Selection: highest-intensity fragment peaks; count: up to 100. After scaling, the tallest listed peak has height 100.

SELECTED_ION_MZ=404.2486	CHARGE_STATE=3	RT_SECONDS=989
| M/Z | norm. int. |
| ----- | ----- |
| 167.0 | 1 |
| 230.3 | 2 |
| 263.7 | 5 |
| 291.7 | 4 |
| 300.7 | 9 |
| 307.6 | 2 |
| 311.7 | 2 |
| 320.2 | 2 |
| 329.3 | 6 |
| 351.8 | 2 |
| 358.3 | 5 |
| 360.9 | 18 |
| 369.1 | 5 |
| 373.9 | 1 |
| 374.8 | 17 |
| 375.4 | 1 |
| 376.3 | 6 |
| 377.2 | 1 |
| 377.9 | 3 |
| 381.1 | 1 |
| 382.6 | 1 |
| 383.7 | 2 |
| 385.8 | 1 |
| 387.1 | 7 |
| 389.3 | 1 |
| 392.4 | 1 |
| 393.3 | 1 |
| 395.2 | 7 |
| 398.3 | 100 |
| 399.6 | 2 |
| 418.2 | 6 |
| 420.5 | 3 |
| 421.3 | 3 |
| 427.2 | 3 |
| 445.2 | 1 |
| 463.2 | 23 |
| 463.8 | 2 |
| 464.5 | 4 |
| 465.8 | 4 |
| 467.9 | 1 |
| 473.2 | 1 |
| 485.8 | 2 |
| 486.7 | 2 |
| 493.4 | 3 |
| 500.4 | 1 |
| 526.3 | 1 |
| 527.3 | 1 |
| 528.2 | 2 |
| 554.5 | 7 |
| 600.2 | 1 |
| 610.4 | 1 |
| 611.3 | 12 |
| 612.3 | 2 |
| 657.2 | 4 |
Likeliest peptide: [TMT6plex]-QPVGHSK[TMT6plex] 0.99
Modified residues: a TMT 6/10/11-plex tag on the N-terminus and a TMT 6/10/11-plex tag on K7
Formula: C48[13C]8H93N13[15N]2O14
Theoretical neutral mass: 1209.7236 Da
Error: +0.3 ppm
Bonds covered: 4 of 6
From protein: ATP synthase mitochondrial F1 complex assembly factor 1 (Atpaf1, Q811I0)
Location: 104-110
Species: Mus musculus
Peak assignments: 300.7 -> y3^2+, 329.3 -> y4^2+, 374.8 -> b5^2+, 376.3 -> y1, 377.2 -> y1 isotope, 398.3 -> precursor-H2O^3+, 463.2 -> y2, 554.5 -> b3, 611.3 -> b4, 612.3 -> b4 isotope, 657.2 -> y4

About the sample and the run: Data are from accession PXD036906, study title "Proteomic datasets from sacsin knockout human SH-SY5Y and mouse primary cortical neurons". Sample: Mus musculus. The peptides come from proteins digested with trypsin. Tandem mass spectra were obtained by CID. The fragment scans are low resolution (about ±0.5 m/z).